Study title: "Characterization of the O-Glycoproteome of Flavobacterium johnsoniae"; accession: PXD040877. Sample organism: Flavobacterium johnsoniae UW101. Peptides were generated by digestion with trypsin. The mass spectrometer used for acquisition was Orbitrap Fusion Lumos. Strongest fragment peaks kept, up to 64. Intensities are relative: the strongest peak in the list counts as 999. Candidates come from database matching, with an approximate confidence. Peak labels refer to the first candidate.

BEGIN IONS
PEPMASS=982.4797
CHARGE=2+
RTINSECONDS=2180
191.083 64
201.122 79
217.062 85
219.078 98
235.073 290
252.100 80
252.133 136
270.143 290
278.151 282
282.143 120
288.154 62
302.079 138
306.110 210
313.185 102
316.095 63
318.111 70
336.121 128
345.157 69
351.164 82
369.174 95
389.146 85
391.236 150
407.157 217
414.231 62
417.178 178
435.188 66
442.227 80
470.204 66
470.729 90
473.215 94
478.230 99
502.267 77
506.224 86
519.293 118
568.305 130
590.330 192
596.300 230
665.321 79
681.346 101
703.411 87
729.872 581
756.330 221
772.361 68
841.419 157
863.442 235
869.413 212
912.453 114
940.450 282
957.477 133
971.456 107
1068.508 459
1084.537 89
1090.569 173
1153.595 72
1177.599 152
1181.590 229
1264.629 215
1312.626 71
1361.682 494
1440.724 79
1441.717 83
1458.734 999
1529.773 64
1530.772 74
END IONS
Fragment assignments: 278.151 [y2], 391.236 [y3], 519.293 [y4], 590.330 [y5], 703.411 [y6], 863.442 [y7], 1090.569 [y10], 1177.599 [y11], 1264.629 [y12], 1361.682 [y13], 681.346 [y13^2], 1458.734 [y14], 729.872 [y14^2], 1529.773 [y15], 201.122 [b2], 288.154 [b3], 435.188 [b4], 506.224 [b5], 502.267 [y4-NH3], 1440.724 [y14-H2O], 1441.717 [y14-NH3], 270.143 [b3-H2O], 417.178 [b4-H2O], 442.227 [b5-CH4SO], 478.230 [a5], 191.083 [M[+15.9949]A-CO internal], 217.062 [SM[+15.9949]-H2O internal], 219.078 [M[+15.9949]A internal], 235.073 [SM[+15.9949] internal], 282.143 [PPS internal], 306.110 [SM[+15.9949]A internal], 313.185 [LAQ internal], 318.111 [TSM[+15.9949]-H2O internal], 336.121 [TSM[+15.9949] internal], 345.157 [C[+57.0215]LA internal], 369.174 [PPSS internal], 407.157 [TSM[+15.9949]A internal], 473.215 [C[+57.0215]LAQ internal], 1530.772 [y15 iso1]
Candidates:
1. VTSM[+15.9949]APPSSGGIC[+57.0215]LAQIMK [very high]
Elemental formula: C82H142N22O27S3
Matched intensity: 66%
Backbone bonds with an ion: 14 of 18
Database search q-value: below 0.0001
Taxon: Flavobacterium johnsoniae
Measured neutral mass: 1962.945 Da
Stretches of unproven order: V1-T2, G10-I12, M18-K19